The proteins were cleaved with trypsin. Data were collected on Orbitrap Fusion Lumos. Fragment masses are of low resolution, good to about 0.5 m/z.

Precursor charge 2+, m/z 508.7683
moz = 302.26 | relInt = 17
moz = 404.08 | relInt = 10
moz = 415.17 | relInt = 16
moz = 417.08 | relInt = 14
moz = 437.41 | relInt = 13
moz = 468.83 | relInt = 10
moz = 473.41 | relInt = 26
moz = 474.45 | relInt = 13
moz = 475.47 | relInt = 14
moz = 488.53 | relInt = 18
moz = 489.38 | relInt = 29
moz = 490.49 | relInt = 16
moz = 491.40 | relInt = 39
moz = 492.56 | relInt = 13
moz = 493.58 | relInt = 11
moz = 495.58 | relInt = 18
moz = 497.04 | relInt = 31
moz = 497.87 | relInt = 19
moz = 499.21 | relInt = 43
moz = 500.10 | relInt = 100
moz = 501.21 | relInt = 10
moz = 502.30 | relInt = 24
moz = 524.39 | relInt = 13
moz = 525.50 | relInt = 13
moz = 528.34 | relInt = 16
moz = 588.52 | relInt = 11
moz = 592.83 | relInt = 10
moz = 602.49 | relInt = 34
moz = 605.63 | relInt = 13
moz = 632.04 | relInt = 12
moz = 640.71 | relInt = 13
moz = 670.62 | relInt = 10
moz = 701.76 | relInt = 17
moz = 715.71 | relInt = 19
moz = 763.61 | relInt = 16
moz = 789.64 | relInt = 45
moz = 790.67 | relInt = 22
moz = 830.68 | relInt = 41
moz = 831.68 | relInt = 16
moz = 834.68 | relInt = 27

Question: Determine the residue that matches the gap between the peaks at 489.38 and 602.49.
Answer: Measured gap 113.11 versus residue mass 113.08: a match to leucine or isoleucine (L/I).

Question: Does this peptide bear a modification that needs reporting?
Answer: No.

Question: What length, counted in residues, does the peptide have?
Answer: 9 amino acid residues.

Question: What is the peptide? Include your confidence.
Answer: DADLLNLDK
Assignment confidence: probable, 95%

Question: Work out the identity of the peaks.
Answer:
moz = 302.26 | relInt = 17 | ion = b3
moz = 404.08 | relInt = 10 | ion = ?
moz = 415.17 | relInt = 16 | ion = b4
moz = 417.08 | relInt = 14 | ion = ?
moz = 437.41 | relInt = 13 | ion = ?
moz = 468.83 | relInt = 10 | ion = ?
moz = 473.41 | relInt = 26 | ion = ?
moz = 474.45 | relInt = 13 | ion = ?
moz = 475.47 | relInt = 14 | ion = ?
moz = 488.53 | relInt = 18 | ion = ?
moz = 489.38 | relInt = 29 | ion = y4
moz = 490.49 | relInt = 16 | ion = ?
moz = 491.40 | relInt = 39 | ion = ?
moz = 492.56 | relInt = 13 | ion = ?
moz = 493.58 | relInt = 11 | ion = ?
moz = 495.58 | relInt = 18 | ion = ?
moz = 497.04 | relInt = 31 | ion = ?
moz = 497.87 | relInt = 19 | ion = ?
moz = 499.21 | relInt = 43 | ion = ?
moz = 500.10 | relInt = 100 | ion = precursor-H2O++
moz = 501.21 | relInt = 10 | ion = ?
moz = 502.30 | relInt = 24 | ion = ?
moz = 524.39 | relInt = 13 | ion = ?
moz = 525.50 | relInt = 13 | ion = ?
moz = 528.34 | relInt = 16 | ion = b5
moz = 588.52 | relInt = 11 | ion = ?
moz = 592.83 | relInt = 10 | ion = ?
moz = 602.49 | relInt = 34 | ion = y5
moz = 605.63 | relInt = 13 | ion = ?
moz = 632.04 | relInt = 12 | ion = ?
moz = 640.71 | relInt = 13 | ion = ?
moz = 670.62 | relInt = 10 | ion = ?
moz = 701.76 | relInt = 17 | ion = ?
moz = 715.71 | relInt = 19 | ion = y6
moz = 763.61 | relInt = 16 | ion = ?
moz = 789.64 | relInt = 45 | ion = ?
moz = 790.67 | relInt = 22 | ion = ?
moz = 830.68 | relInt = 41 | ion = y7
moz = 831.68 | relInt = 16 | ion = y7 iso1
moz = 834.68 | relInt = 27 | ion = ?

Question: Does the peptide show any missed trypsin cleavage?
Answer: Missed cleavages: none.

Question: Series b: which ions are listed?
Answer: b3, b4 and b5.

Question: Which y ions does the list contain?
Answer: y4, y5, y6 and y7.

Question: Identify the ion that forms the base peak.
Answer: The ion observed at m/z 500.10 is precursor-H2O++. It represents the whole peptide after loss of water.